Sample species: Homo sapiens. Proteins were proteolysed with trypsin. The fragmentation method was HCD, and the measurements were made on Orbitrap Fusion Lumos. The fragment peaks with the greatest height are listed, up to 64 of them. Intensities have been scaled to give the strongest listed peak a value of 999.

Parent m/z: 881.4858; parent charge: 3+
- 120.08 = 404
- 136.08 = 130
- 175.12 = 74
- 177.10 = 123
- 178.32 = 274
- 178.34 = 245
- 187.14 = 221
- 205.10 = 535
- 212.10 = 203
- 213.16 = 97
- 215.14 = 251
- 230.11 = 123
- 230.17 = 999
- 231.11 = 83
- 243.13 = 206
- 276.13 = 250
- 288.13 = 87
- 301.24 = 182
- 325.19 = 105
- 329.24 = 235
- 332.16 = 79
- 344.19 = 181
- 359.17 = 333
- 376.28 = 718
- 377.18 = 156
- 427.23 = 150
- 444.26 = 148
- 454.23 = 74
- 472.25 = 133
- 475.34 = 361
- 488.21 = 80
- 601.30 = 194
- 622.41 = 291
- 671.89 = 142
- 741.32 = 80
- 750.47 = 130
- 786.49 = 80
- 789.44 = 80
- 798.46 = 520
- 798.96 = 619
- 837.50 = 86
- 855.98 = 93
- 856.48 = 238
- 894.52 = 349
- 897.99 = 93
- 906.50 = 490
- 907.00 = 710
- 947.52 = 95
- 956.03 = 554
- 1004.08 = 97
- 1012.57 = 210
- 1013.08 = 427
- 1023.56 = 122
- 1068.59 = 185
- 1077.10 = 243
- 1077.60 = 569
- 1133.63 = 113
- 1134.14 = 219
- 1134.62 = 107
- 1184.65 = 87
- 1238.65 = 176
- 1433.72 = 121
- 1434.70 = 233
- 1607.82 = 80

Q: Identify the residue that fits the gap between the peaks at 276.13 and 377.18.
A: A gap of 101.05 fits threonine (T), residue mass 101.05.

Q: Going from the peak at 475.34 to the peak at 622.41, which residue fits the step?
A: Difference 147.07, in line with phenylalanine (F) (residue mass 147.07).

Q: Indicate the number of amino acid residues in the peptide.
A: The peptide is 20 residues long.

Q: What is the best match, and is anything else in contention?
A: FGATLEIVTDK[TMT6plex]SQEGSQFVK[TMT6plex] [confident]

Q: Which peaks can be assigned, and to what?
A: 376.28: y1, 475.34: y2, 622.41: y3, 750.47: y4, 837.50: y5, 894.52: y6, 1023.56: y7, 1238.65: y9, 798.46: y10 2+, 855.98: y11 2+, 906.50: y12 2+, 956.03: y13 2+, 1012.57: y14 2+, 1077.10: y15 2+, 205.10: b2, 276.13: b3, 377.18: b4, 897.99: y12-NH3 2+, 947.52: y13-NH3 2+, 1068.59: y15-NH3 2+, 359.17: b4-H2O, 472.25: b5-H2O, 601.30: b6-H2O, 177.10: a2, 187.14: int TL-CO, 212.10: int GAT-H2O, 213.16: int IV, 215.14: int TL, 230.11: int GAT, 243.13: int LE, 120.08: immonium F, 230.17: whole tag, 798.96: y10 2+ iso1, 907.00: y12 2+ iso1, 1013.08: y14 2+ iso1, 1077.60: y15 2+ iso1

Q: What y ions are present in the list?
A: y1, y2, y3, y4, y5, y6, y7, y9, y10, y11, y12, y13, y14 and y15.

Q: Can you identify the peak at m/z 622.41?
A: m/z 622.41 represents y3, namely the last 3 residues (FVK), charge 1+.

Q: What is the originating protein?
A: Eukaryotic peptide chain release factor subunit 1 (ETF1, P62495), residues 385 to 404.